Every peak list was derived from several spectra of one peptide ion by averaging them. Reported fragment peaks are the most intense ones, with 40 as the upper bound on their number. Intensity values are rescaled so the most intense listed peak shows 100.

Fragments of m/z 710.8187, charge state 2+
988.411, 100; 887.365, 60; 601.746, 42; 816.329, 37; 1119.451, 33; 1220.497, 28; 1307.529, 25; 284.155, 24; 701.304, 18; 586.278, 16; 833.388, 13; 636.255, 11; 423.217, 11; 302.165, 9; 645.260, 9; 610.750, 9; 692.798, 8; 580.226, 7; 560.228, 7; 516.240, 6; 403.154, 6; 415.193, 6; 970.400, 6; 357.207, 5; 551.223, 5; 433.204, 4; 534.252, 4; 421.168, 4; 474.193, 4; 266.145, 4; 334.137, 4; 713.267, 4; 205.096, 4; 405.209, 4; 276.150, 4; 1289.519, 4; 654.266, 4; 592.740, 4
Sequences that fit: {"ISTMTADDYFEK": "confident"}
PTMs: none | Share of listed intensity explained: 87% | Backbone bonds with an ion: 10 of 11 | Stretches of unproven order: E11-K12
Identified fragments:
y2	276.150
b3-18	284.155
b3	302.165
int. TMT	334.137
y3-18	405.209
b4-18	415.193
int. STMT	421.168
y3	423.217
b4	433.204
b5-18	516.240
b5	534.252
y9-18(2+)	551.223
y9(2+)	560.228
y4	586.278
y10-18(2+)	601.746
y10(2+)	610.750
y11-18(2+)	645.260
y11(2+)	654.266
y5	701.304
y6	816.329
y7	887.365
y8-18	970.400
y8	988.411
y9	1119.451
y10	1220.497
y11-18	1289.519
y11	1307.529

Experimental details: Biological source: Zea mays. Ion dissociation was performed by CID.